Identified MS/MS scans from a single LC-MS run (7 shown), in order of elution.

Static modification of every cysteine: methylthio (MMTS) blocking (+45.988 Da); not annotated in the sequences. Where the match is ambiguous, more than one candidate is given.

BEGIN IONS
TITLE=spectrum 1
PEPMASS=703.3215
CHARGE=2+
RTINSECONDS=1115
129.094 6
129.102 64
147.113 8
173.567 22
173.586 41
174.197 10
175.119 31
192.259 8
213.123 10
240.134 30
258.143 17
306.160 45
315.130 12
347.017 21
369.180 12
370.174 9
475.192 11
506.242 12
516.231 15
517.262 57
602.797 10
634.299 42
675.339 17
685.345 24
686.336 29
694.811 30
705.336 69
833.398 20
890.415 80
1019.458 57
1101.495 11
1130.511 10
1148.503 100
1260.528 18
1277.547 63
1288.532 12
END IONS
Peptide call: KEEEGQAGAAEMR (prob. 0.99)
PTMs: none; Formula: C55H92N18O23S; Calculated mass: 1404.6303 Da; Mass error: -1.3 ppm; Explained intensity: 63%; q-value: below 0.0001; Protein: CDK5 regulatory subunit-associated protein 3 (Cdk5rap3, Q99LM2)
Assignments: 175.119 is y1, 240.134 is b2-H2O, 258.143 is b2, 306.160 is y2, 315.130 is EGQ internal, 369.180 is b3-H2O, 506.242 is y4, 516.231 is b4, 634.299 is y6, 694.811 is precursor-NH3++, 705.336 is y7, 833.398 is y8, 890.415 is y9, 1019.458 is y10, 1148.503 is y11, 1260.528 is y12-NH3, 1277.547 is y12

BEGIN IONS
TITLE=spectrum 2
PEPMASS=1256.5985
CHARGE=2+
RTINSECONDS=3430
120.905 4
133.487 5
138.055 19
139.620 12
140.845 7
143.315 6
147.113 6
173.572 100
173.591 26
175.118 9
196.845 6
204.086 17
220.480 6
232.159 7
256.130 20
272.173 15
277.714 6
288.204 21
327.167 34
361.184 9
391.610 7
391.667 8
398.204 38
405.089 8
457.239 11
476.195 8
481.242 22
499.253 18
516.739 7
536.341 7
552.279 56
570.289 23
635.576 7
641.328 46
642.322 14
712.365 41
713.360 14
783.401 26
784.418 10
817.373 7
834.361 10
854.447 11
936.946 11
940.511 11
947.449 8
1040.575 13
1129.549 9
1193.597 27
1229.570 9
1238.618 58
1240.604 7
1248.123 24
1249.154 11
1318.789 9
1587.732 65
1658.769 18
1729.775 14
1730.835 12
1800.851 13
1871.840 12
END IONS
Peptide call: [Acetyl]-AAAAATAAAAAAPSGGGGGGEEERLEEK (prob. 0.90)
PTMs: acetylation on the N-terminus; Formula: C102H166N32O42; Calculated mass: 2511.1837 Da; Mass error: -0.5 ppm; Explained intensity: 41%; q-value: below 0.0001
Assignments: 147.113 is y1, 256.130 is b3, 327.167 is b4, 398.204 is b5, 481.242 is b6-H2O, 499.253 is b6, 552.279 is b7-H2O, 570.289 is b7, 641.328 is b8, 712.365 is b9, 783.401 is b10, 854.447 is b11, 1587.732 is y16, 1658.769 is y17, 1800.851 is y19

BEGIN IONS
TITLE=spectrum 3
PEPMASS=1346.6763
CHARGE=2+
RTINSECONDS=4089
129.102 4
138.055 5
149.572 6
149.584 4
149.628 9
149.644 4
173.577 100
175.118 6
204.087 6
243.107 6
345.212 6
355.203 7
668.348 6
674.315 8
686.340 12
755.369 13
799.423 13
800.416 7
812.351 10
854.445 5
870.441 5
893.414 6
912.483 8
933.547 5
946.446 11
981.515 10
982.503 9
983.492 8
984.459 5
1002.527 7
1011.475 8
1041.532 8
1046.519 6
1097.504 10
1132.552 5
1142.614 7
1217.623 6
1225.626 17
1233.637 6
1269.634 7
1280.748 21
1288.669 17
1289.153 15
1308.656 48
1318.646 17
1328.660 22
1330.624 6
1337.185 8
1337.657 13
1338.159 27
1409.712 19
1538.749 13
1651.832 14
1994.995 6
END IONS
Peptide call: NQPGSTLTEILETPATGQQELEHAK (prob. 0.90)
PTMs: none; Formula: C114H186N32O43; Calculated mass: 2691.3352 Da; Mass error: +1.1 ppm; Explained intensity: 31%; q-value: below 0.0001; Protein: Ras GTPase-activating-like protein IQGAP2 (Iqgap2, Q3UQ44)
Assignments: 129.102 is y1-H2O, 243.107 is b2, 355.203 is y3, 854.445 is y7, 982.503 is y8, 1041.532 is b10, 1225.626 is y23++, 1308.656 is y12, 1337.657 is precursor-H2O++, 1338.159 is precursor-NH3++, 1409.712 is y13, 1538.749 is y14, 1651.832 is y15, 1994.995 is y18

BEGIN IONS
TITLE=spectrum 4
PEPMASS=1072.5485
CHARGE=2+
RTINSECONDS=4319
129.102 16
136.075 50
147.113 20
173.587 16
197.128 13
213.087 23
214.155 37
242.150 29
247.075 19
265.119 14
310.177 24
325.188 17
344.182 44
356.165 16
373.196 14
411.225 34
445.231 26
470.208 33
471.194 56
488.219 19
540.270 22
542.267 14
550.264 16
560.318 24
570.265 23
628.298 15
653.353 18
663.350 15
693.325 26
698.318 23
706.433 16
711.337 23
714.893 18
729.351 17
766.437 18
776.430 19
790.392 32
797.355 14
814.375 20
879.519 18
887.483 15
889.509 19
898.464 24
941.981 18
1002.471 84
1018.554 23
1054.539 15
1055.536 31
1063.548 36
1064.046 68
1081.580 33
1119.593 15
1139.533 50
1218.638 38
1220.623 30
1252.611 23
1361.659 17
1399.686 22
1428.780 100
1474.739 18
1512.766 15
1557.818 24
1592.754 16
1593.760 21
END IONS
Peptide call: QLMDVEPIHSDILLETYK (prob. 0.99)
PTMs: none; Formula: C96H154N22O31S; Calculated mass: 2143.0871 Da; Mass error: -2.2 ppm; Explained intensity: 55%; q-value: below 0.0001
Assignments: 129.102 is y1-H2O, 136.075 is immonium Y, 147.113 is y1, 214.155 is a2, 242.150 is b2, 247.075 is MD internal, 265.119 is TY internal, 310.177 is y2, 344.182 is LET internal, 356.165 is b3-NH3, 373.196 is b3, 411.225 is y3, 470.208 is b4-H2O, 471.194 is b4-NH3, 488.219 is b4, 540.270 is y4, 550.264 is PIHSD internal, 570.265 is b5-NH3, 653.353 is y5, 663.350 is PIHSDI internal, 698.318 is b6-H2O, 714.893 is y12++, 766.437 is y6, 879.519 is y7, 1063.548 is precursor-H2O++, 1064.046 is precursor-NH3++, 1081.580 is y9, 1218.638 is y10, 1428.780 is y12, 1474.739 is b13-NH3, 1557.818 is y13

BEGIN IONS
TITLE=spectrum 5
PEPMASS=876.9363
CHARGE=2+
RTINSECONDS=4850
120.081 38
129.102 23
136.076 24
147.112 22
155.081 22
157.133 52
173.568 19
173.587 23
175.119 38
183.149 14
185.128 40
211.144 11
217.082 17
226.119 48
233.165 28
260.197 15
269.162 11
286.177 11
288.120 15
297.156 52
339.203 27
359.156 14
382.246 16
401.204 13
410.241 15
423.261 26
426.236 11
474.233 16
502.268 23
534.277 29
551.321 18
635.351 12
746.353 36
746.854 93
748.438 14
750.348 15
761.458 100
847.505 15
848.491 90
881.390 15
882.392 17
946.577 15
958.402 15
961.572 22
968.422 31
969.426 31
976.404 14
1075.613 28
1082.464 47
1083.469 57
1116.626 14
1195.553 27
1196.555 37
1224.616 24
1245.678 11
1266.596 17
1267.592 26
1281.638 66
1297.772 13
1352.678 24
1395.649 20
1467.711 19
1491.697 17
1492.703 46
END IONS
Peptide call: ALTDAGCNLSPLQYIK (prob. 0.99)
PTMs: only the fixed ones; Formula: C76H125N19O24S2; Calculated mass: 1751.8586 Da; Mass error: -0.3 ppm; Explained intensity: 39%; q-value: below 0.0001; Protein: Sec1 family domain-containing protein 1 (Scfd1, Q8BRF7)
Assignments: 129.102 is y1-H2O, 136.076 is immonium Y, 147.112 is y1, 157.133 is a2, 185.128 is b2, 260.197 is y2, 286.177 is b3, 288.120 is TDA internal, 339.203 is PLQ internal, 401.204 is b4, 423.261 is y3, 426.236 is SPLQ internal, 502.268 is PLQY internal, 551.321 is y4, 761.458 is y6, 848.491 is y7, 961.572 is y8, 1075.613 is y9, 1224.616 is y10, 1281.638 is y11, 1352.678 is y12, 1467.711 is y13
Apparently also in the isolation window: FIPGAALNSMTDMLDR/2 at m/z 876.43, with 175.119 is y1, 750.348 is y6, 881.390 is y7, 968.422 is y8, 1082.464 is y9, 1195.553 is y10, 1491.697 is y14

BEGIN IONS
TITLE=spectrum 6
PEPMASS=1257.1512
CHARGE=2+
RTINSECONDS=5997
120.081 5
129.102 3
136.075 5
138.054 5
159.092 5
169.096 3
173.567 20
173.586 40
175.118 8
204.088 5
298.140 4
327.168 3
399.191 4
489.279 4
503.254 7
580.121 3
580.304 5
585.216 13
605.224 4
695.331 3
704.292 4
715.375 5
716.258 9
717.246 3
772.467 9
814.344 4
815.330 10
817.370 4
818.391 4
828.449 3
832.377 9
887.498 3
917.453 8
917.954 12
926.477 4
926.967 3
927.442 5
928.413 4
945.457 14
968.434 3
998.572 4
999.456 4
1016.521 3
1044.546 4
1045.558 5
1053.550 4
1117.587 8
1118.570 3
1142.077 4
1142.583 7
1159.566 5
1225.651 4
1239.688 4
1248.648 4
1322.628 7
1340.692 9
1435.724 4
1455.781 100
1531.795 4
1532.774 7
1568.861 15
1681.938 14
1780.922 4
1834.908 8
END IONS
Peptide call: QSGVDDMVLLPQITEDAIVSNLR (prob. 0.90)
PTMs: none; Formula: C107H181N29O38S; Calculated mass: 2512.2843 Da; Mass error: +1.4 ppm; Explained intensity: 44%; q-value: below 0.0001; Protein: Myosin IF (Myo1f, Q8CG29)
Assignments: 175.118 is y1, 489.279 is y4, 585.216 is b6-NH3, 716.258 is b7-NH3, 772.467 is y7, 814.344 is b8-H2O, 815.330 is b8-NH3, 887.498 is y8, 927.442 is b9-H2O, 928.413 is b9-NH3, 1016.521 is y9, 1117.587 is y10, 1248.648 is precursor-NH3++, 1340.692 is y12-H2O, 1455.781 is y13, 1568.861 is y14, 1681.938 is y15

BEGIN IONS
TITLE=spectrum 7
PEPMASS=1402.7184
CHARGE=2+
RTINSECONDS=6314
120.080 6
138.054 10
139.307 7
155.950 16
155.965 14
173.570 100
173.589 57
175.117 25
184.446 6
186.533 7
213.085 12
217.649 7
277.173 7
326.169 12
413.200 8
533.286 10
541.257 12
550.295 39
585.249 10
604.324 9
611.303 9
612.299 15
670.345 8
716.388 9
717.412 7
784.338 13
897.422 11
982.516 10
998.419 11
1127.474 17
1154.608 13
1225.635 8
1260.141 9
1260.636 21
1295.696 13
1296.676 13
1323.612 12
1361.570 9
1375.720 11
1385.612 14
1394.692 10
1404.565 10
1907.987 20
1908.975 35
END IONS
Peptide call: GDIPDLSQAPSSLLDALEQHLASLEGK (prob. 0.90)
PTMs: none; Formula: C121H198N32O44; Calculated mass: 2803.4240 Da; Mass error: -0.6 ppm; Explained intensity: 24%; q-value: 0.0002; Protein: Phosphatidylinositol-binding clathrin assembly protein (Picalm, Q7M6Y3)
Assignments: 533.286 is y5, 604.324 is y6, 611.303 is b6, 717.412 is y7, 897.422 is b9, 982.516 is y9, 1260.141 is y24++, 1260.636 is y24++ iso1, 1295.696 is y12, 1394.692 is b14, 1907.987 is y18, 1908.975 is y18 iso1

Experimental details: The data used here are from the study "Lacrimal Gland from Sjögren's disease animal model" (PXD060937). Species of origin: Mus musculus. Sample details: material: lacrimal gland; strain: NOR/LtJ (NOD-derived); health: Sjögren's disease model (dry eye); time: 38 weeks of age; extract: urea lysate, S-Trap tryptic digest. Proteolysis: trypsin. Instrument used: Orbitrap Fusion ETD. Fragmentation used: HCD.